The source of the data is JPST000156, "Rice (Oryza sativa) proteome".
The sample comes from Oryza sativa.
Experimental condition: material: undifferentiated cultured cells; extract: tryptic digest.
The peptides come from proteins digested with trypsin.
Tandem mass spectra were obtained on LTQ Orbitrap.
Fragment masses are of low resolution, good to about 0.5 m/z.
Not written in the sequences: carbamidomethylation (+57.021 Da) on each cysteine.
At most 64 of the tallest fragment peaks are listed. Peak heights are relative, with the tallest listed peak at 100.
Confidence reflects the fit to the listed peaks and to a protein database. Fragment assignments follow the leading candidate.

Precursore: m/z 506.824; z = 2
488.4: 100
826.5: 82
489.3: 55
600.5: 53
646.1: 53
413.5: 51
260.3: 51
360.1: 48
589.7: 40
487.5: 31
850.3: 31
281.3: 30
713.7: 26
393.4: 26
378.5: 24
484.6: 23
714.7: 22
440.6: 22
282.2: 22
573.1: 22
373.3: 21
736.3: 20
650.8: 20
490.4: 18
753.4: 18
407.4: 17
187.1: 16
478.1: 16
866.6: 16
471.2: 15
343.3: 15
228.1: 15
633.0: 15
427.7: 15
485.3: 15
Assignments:
260.3 → y2 +IK
373.3 → y3 +I
487.5 → y4 +N
600.5 → y5 +L
713.7 → y6 +I
826.5 → y7 +L
187.1 → b2 +GE
413.5 → b4 +LI
753.4 → b7 +LNI
866.6 → b8 +I
Peptide candidates: {"GELILNIIK": 0.99}
Modifications: none; Chemical formula: C47H85N11O13; Calculated mass: 1011.6328 Da; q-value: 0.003; Stretches of unproven order: G1-E2